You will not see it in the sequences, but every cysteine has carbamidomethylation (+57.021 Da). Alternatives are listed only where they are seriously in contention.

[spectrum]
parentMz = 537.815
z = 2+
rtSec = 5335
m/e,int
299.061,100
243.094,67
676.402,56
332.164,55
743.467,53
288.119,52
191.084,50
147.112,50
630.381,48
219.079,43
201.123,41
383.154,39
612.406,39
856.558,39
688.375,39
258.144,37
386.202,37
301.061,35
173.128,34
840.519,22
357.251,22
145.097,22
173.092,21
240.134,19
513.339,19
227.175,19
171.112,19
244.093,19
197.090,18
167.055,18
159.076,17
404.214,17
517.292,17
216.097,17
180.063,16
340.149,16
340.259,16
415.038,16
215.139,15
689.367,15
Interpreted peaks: 147.112 [y1]; 191.084 [a2]; 219.079 [b2]; 258.144 [y2-NH3]; 332.164 [b3]; 340.259 [LIL internal]; 386.202 [y3-H2O]; 404.214 [y3]; 517.292 [y4]; 630.381 [y5]; 743.467 [y6]; 856.558 [y7]
Match: M(+15.99)ALILIEQK [very high]
PTMs: oxidation on M1
Monoisotopic mass: 1073.6155 Da
Matched intensity: 36%
Bond coverage: 6 of 8
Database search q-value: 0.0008
Order taken from the database: M1-A2, E7-Q8

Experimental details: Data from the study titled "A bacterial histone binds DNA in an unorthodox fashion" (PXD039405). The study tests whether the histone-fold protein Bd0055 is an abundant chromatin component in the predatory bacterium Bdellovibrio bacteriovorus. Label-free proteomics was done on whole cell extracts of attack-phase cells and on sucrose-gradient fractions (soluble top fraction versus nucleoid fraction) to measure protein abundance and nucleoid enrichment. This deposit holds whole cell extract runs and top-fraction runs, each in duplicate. The sample: organism: Bdellovibrio bacteriovorus; material: cells; extract: whole cell extract; method: Q Exactive, HCD, 120 min gradient. Peptides were produced with trypsin as the protease. Frag. method: HCD.